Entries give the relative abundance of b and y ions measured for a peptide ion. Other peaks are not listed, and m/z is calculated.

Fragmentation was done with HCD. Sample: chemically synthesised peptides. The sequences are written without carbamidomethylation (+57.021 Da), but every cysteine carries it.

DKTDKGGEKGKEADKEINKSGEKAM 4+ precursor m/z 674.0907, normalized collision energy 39
{150.058, 90} y1,{221.095, 67} y2
{244.129, 100} b2,{345.177, 50} b3
{349.190, 35} y3,{432.716, 10} y8^2+
{460.204, 35} b4,{480.243, 10} b9^2+
{508.754, 10} b10^2+,{535.254, 20} y5
{553.779, 12} y10^2+,{572.801, 22} b11^2+
{572.951, 18} b16^3+,{588.299, 15} b5
{610.646, 18} b17^3+,{617.827, 30} y11^2+
{622.286, 58} y6,{637.323, 55} b12^2+
{645.320, 22} b6,{648.660, 12} b18^3+
{672.841, 35} b13^2+,{675.340, 22} y12^2+
{691.359, 15} b19^3+,{730.355, 48} b14^2+
{739.377, 18} b21^3+,{745.386, 35} y21^3+
{750.381, 40} y7,{775.380, 25} y14^2+
{782.391, 15} b22^3+,{783.729, 15} y22^3+
{794.402, 30} b15^2+,{817.411, 52} y23^3+
{825.089, 20} b23^3+,{831.384, 38} b8
{858.924, 20} b16^2+,{864.424, 43} y8
{867.938, 25} y16^2+,{915.466, 30} b17^2+
{959.479, 18} b9,{977.508, 20} y9

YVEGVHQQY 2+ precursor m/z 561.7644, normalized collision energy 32
{182.081, 16} y1,{263.139, 57} b2
{310.140, 2} y2,{392.182, 5} b3
{438.198, 6} y3,{449.203, 4} b4
{575.257, 43} y4,{674.326, 5} y5
{685.330, 5} b6,{731.347, 36} y6
{813.389, 5} b7,{860.390, 100} y7
{941.448, 5} b8,{959.458, 27} y8

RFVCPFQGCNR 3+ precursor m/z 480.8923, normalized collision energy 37
{175.119, 21} y1,{202.126, 2} b3^2+
{225.100, 4} y3^2+,{282.142, 9} b4^2+
{289.162, 6} y2,{304.177, 11} b2
{391.174, 6} y6^2+,{403.245, 50} b3
{449.193, 5} y3,{506.214, 60} y4
{563.276, 100} b4,{634.273, 55} y5
{660.329, 2} b5,{781.341, 8} y6
{807.397, 7} b6,{878.394, 7} y7
{1038.424, 1} y8

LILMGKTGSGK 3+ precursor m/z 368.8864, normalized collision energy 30
{147.113, 10} y1,{204.134, 7} y2
{227.175, 22} b2,{289.169, 1} y6^2+
{291.166, 7} y3,{317.680, 7} y7^2+
{348.188, 18} y4,{383.200, 31} y8^2+
{439.742, 13} y9^2+,{449.235, 41} y5
{496.284, 4} y10^2+,{577.330, 7} y6
{634.352, 100} y7,{765.392, 59} y8
{878.476, 4} y9

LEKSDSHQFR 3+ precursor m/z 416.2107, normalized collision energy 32
{175.119, 24} y1,{243.134, 16} b2
{294.156, 28} y4^2+,{322.187, 35} y2
{337.672, 44} y5^2+,{395.186, 11} y6^2+
{438.702, 51} y7^2+,{450.246, 80} y3
{502.749, 62} y8^2+,{567.270, 21} y9^2+
{573.288, 6} b5,{587.305, 30} y4
{674.337, 54} y5,{789.364, 34} y6
{797.379, 3} b7,{876.396, 100} y7

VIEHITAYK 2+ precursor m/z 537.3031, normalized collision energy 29
{147.113, 25} y1,{213.160, 34} b2
{310.176, 14} y2,{342.202, 5} b3
{366.706, 22} y6^2+,{381.213, 8} y3
{431.227, 30} y7^2+,{479.261, 14} b4
{482.261, 25} y4,{487.769, 45} y8^2+
{592.345, 8} b5,{595.345, 23} y5
{693.393, 7} b6,{732.404, 39} y6
{764.430, 14} b7,{861.446, 100} y7
{927.493, 10} b8,{974.531, 12} y8

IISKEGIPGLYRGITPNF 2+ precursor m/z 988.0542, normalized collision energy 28
{227.175, 13} b2,{280.129, 5} y2
{314.207, 6} b3,{377.182, 42} y3
{442.302, 8} b4,{478.230, 13} y4
{571.345, 20} b5,{628.366, 28} b6
{741.451, 64} b7,{799.967, 1} b15^2+
{804.436, 2} y7,{831.454, 3} y15^2+
{838.503, 2} b8,{874.970, 4} y16^2+
{967.500, 6} y8,{1008.609, 1} b10
{1080.584, 1} y9,{1137.605, 4} y10
{1234.658, 100} y11,{1347.742, 3} y12
{1404.763, 9} y13,{1497.879, 2} b14
{1533.806, 5} y14,{1598.927, 3} b15

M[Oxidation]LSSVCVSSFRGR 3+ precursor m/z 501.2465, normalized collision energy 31
{175.119, 8} y1,{232.140, 2} y2
{261.127, 10} b2,{348.159, 2} b3
{355.191, 5} y6^2+,{404.725, 3} y7^2+
{484.740, 23} y8^2+,{534.274, 13} y9^2+
{577.790, 28} y10^2+,{621.306, 100} y11^2+
{677.848, 14} y12^2+,{709.374, 3} y6
{808.442, 2} y7,{968.473, 2} y8